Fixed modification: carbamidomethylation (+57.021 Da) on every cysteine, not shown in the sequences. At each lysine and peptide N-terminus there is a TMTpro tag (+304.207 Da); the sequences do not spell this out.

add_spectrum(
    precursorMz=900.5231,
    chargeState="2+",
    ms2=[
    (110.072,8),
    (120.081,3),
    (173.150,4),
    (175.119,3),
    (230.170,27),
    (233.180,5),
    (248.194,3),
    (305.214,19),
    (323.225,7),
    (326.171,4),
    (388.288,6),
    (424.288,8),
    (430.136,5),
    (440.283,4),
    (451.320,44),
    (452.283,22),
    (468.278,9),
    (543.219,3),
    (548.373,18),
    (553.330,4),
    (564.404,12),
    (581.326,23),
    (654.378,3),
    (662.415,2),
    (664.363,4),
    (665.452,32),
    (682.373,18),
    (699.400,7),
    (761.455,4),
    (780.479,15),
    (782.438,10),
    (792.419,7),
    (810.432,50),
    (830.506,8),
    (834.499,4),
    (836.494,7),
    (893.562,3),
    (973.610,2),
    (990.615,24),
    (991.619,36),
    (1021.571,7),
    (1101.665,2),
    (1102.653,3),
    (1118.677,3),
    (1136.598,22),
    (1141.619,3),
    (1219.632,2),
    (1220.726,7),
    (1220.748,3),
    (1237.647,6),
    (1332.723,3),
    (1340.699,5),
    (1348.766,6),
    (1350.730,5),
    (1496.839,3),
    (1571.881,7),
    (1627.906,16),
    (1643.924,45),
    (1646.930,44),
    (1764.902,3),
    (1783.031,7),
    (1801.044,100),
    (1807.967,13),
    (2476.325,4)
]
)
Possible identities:
1. FETQPLDTLK (0.75)
2. FETQPLDTIK (0.25)
The I/L forms fit the peaks equally well.
Observed mass: 1799.032 Da
Peaks accounted for, taking the likeliest candidate:
- 451.320: y1
- 564.404: y2
- 665.452: y3
- 780.479: y4
- 893.562: y5
- 990.615: y6
- 1118.677: y7
- 1348.766: y9
- 452.283: b1
- 581.326: b2
- 682.373: b3
- 810.432: b4
- 664.363: b3-H2O
- 792.419: b4-H2O
- 424.288: a1
- 553.330: a2
- 654.378: a3
- 782.438: a4
- 326.171: int. PLD
- 120.081: Imm-F
- 305.214: tag ion

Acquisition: The sample is from Python bivittatus. The protein sample was treated with trypsin for digestion. These spectra were measured on Q Exactive HF-X. The peak lists were processed by MaxQuant, which moves fragments of known charge to their 1+ m/z.